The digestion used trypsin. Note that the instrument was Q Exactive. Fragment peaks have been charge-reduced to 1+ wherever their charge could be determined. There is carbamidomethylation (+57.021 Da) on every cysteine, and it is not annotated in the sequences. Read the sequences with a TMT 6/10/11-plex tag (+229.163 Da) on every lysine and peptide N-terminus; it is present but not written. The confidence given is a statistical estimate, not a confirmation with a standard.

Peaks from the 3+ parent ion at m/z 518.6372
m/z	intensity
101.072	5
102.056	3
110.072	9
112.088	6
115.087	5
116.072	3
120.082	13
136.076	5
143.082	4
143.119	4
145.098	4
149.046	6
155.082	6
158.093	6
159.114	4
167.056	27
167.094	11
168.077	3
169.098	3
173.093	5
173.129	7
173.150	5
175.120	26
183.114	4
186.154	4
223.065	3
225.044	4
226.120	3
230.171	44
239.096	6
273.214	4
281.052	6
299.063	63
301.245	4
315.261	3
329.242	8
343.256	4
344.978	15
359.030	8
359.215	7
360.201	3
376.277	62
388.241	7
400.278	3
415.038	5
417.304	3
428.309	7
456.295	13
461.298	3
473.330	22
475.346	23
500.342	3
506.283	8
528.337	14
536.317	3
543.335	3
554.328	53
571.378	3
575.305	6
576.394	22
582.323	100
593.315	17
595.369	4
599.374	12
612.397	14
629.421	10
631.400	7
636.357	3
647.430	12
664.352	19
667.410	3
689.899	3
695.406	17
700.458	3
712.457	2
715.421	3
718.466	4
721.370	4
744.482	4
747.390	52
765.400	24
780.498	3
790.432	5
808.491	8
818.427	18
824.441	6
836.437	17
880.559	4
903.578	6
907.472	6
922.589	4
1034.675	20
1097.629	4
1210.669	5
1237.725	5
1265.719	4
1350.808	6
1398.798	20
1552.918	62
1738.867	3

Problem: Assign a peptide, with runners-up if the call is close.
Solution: {"EFSATAAATVK": "99%"}

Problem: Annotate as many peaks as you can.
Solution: 102.056: E immonium, 120.082: F immonium, 230.171: whole tag, 359.215: b1, 376.277: y1, 475.346: y2, 506.283: b2, 575.305: b3-H2O, 576.394: y3, 593.315: b3, 629.421: y4-H2O, 636.357: a4, 647.430: y4, 664.352: b4, 700.458: y5-H2O, 718.466: y5, 747.390: b5-H2O, 765.400: b5, 818.427: b6-H2O, 836.437: b6, 907.472: b7

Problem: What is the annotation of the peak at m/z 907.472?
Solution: The signal at m/z 907.472 is annotated b7: the first 7 residues (EFSATAA), charge 1+.